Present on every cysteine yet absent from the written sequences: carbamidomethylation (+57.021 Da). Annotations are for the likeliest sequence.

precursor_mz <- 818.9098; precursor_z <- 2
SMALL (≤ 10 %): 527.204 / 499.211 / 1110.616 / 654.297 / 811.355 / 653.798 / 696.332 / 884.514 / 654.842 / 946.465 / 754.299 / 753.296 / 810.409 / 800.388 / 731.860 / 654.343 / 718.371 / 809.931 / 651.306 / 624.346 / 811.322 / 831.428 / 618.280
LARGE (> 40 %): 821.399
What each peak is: 884.514 y10; 1110.616 y12; 624.346 y13^2; 718.371 y15^2; 527.204 b5; 753.296 b7; 618.280 b13^2; 653.798 b14^2; 499.211 a5; 810.409 precursor-17^2; 654.297 b14^2 iso1
Leading candidate: SNMGHPEPASGVAALAK
Certainty: 90%
Modifications: none
Chemical formula: C69H113N21O23S
Calculated mass: 1635.8039 Da
Share of listed intensity explained: 20%
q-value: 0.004
Measured neutral mass: 1635.805 Da
Order not shown by the fragments: S1-N2, M3-G4, P6-E7, P8-A13, L15-K17

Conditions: The sample is from Adineta vaga. The sample: material: whole animal soluble protein extract. Proteolysis: trypsin. Instrument = timsTOF Pro.